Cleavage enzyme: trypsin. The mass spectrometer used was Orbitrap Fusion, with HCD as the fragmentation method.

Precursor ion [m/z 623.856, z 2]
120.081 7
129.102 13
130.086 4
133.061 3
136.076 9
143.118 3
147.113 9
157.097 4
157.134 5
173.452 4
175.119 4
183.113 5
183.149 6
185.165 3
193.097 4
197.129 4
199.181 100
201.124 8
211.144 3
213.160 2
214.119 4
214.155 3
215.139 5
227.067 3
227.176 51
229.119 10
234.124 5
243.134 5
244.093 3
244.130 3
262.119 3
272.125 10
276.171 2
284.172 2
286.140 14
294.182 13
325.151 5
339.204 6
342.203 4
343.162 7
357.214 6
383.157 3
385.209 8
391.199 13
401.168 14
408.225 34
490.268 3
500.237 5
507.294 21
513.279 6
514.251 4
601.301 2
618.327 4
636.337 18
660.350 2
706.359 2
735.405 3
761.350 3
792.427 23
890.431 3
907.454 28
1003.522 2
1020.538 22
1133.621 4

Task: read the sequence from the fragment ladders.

The neutral mass of the precursor (m/z 623.856, 2+) is 1245.697 Da.

y ladder from the C-terminus, baseline water + proton = 19.018:
y1 147.113: +128.095 = K
y2 294.182: +147.069 = F
y3 408.225: +114.043 = N
y4 507.294: +99.069 = V
y5 636.337: +129.043 = E
y6 735.405: +99.068 = V
y7 792.427: +57.022 = G
y8 907.454: +115.027 = D
y9 1020.538: +113.084 = L/I
y10 1133.621: +113.083 = L/I
End of the y ladder to MH+: 113.08 = L/I

The matched peptide is ILLDGVEVNFK, calculated mass 1245.697 Da. The mass differences alone cannot distinguish L from I.

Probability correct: 99%
Annotated peaks: imm F = 120.081, y1-H2O = 129.102, y1-NH3 = 130.086, y1 = 147.113, internal-GV = 157.097, a2 = 199.181, internal-LD-CO = 201.124, internal-VN = 214.119, b2 = 227.176, internal-LD = 229.119, internal-NF-CO = 234.124, internal-NF = 262.119, internal-DGV = 272.125, y2-H2O = 276.171, internal-LDG = 286.140, y2 = 294.182, internal-EVN-H2O = 325.151, internal-LLD = 342.203, internal-EVN = 343.162, internal-LDGV = 385.209, y3-NH3 = 391.199, internal-DGVE = 401.168, y3 = 408.225, y4-NH3 = 490.268, y4 = 507.294, y5-H2O = 618.327, y5 = 636.337, y6 = 735.405, y7 = 792.427, y8-NH3 = 890.431, y8 = 907.454, y9 = 1020.538, y10 = 1133.621